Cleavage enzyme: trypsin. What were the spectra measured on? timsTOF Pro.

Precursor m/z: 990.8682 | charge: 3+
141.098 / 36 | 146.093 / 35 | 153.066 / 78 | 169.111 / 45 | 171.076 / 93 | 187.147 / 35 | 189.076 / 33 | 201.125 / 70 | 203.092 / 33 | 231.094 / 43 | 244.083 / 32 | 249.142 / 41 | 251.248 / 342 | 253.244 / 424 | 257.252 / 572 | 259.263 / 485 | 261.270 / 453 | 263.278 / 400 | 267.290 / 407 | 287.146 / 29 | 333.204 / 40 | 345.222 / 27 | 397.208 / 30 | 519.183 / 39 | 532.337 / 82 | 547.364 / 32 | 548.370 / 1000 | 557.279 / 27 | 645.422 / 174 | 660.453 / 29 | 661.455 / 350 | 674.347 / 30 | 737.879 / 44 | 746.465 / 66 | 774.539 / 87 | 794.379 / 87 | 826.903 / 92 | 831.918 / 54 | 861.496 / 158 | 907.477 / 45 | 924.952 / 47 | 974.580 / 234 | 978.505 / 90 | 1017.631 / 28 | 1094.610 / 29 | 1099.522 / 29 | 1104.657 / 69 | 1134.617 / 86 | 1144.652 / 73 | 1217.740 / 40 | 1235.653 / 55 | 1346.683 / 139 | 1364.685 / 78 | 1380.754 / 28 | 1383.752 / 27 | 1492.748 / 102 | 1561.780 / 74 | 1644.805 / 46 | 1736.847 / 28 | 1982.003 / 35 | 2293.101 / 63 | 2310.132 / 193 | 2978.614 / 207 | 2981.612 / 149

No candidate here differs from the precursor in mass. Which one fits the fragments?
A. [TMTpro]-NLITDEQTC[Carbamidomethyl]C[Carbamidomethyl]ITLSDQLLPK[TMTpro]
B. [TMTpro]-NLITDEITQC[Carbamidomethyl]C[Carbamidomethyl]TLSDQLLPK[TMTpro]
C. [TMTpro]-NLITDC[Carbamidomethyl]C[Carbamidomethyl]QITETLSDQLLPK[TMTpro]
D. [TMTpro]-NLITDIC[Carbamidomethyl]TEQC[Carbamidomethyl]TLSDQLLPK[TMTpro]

[TMTpro]-NLITDIC[Carbamidomethyl]TEQC[Carbamidomethyl]TLSDQLLPK[TMTpro] (D). Per candidate, the matched b and y ions number 11 for A, 12 for B, 11 for C and 16 for D.

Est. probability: 0.99
What each peak is:
ion	m/z
internal C[Carbamidomethyl]TEQ	519.183
b2	532.337
y2	548.370
b3	645.422
y3	661.455
b4	746.465
y4	774.539
b5	861.496
b6	974.580
y6	1017.631
y7	1104.657
b7	1134.617
y8	1217.740
b8	1235.653
b9-H2O	1346.683
b9	1364.685
b10	1492.748
b17-NH3	2293.101
b17	2310.132